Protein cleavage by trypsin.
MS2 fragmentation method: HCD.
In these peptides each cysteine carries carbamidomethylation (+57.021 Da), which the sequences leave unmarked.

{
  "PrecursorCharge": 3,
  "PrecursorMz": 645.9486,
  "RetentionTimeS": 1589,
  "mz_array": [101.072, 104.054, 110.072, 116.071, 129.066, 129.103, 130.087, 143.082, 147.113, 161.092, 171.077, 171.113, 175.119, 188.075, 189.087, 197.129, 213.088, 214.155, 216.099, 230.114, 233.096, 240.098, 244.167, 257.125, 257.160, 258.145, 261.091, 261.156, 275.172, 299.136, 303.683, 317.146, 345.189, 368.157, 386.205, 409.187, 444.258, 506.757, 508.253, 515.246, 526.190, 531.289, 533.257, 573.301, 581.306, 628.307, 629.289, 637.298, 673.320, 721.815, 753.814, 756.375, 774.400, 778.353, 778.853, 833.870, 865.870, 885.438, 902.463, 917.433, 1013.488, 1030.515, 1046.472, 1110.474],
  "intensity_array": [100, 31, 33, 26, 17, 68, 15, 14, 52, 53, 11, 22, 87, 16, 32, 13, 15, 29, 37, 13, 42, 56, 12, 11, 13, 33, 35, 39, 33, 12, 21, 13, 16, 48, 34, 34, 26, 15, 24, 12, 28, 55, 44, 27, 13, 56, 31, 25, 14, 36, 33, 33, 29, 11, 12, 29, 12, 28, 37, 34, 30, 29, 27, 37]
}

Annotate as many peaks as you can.
y1 +R (175.119), y3 +SM[Oxidation] (409.187), y4 +V (508.253), y5 +E (637.298), y9 (1110.474), y13++ (753.814), b2 +TS (189.087), b3 +Q (317.146), y3-CH4SO (345.189), y4-CH4SO (444.258), y5-CH4SO (573.301), y8-CH4SO (917.433), y9-CH4SO (1046.472), y13-CH4SO++ (721.815), y15-NH3++ (865.870), b2-H2O (171.077), b3-H2O (299.136), a2 (161.092), int. LGS (258.145), int. SQLG (386.205), Imm-Q (101.072), Imm-M (104.054), Imm-H (110.072)

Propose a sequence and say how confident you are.
TSQLGSDHENTEEVSM[Oxidation]R
Confidence: high, 99%
Likely co-fragmented peptide: MEQQQLEEQK, charge 2, m/z 645.80; its peaks: y1 (147.113), b2 (261.091), y2 (275.172), y4 (533.257), y6 (774.400), y7 (902.463), y8 (1030.515)